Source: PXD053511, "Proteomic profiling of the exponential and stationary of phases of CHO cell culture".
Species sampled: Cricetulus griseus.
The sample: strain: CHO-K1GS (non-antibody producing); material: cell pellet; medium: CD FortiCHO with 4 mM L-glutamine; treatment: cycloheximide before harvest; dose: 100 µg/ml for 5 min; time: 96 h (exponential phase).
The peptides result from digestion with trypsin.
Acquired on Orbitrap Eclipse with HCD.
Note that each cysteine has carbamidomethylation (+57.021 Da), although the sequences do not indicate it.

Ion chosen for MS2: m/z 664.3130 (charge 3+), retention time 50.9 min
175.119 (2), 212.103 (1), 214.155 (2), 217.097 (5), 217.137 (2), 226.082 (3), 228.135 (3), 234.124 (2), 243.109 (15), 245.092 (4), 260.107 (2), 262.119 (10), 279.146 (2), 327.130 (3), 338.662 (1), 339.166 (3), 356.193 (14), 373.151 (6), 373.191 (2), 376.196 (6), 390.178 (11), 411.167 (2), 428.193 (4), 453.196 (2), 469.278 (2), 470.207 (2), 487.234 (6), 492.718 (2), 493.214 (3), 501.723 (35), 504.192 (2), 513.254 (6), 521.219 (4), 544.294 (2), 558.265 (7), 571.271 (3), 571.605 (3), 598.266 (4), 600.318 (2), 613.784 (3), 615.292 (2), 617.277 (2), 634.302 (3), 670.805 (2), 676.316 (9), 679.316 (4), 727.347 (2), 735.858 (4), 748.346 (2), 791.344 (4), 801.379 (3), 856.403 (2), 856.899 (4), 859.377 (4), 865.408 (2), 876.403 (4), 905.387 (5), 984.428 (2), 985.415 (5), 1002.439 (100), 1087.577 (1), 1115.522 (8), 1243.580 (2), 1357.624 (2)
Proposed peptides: {"FNQMLNQIPNDYHSNR": 0.99}
Matched intensity: 89%; Bond coverage: 14 of 15; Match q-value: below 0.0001; Neutral mass: 1989.917 Da; Residues whose order the peaks leave open: S14-N15
Peak annotations:
175.119,y1
212.103,internal PN
228.135,internal LN
234.124,a2
243.109,internal NQ
245.092,b2-NH3
260.107,internal QM
262.119,b2
327.130,internal PND
338.662,y5 2+
356.193,internal LNQ
373.151,b3-NH3
373.191,internal QML
376.196,y3
390.178,b3
453.196,y7 2+
469.278,internal LNQI
487.234,internal NQML
492.718,y8-H2O 2+
493.214,y8-NH3 2+
501.723,y8 2+
504.192,b4-NH3
513.254,y4
521.219,b4
558.265,y9 2+
613.784,y10-NH3 2+
615.292,y15 3+
617.277,b5-NH3
634.302,b5
670.805,y11-NH3 2+
676.316,y5
679.316,y11 2+
727.347,y12-NH3 2+
735.858,y12 2+
748.346,b6
791.344,y6
801.379,y13 2+
856.403,y14-H2O 2+
856.899,y14-NH3 2+
859.377,b7-NH3
865.408,y14 2+
876.403,b7
905.387,y7
984.428,y8-H2O
985.415,y8-NH3
1002.439,y8
1115.522,y9
1243.580,y10
1357.624,y11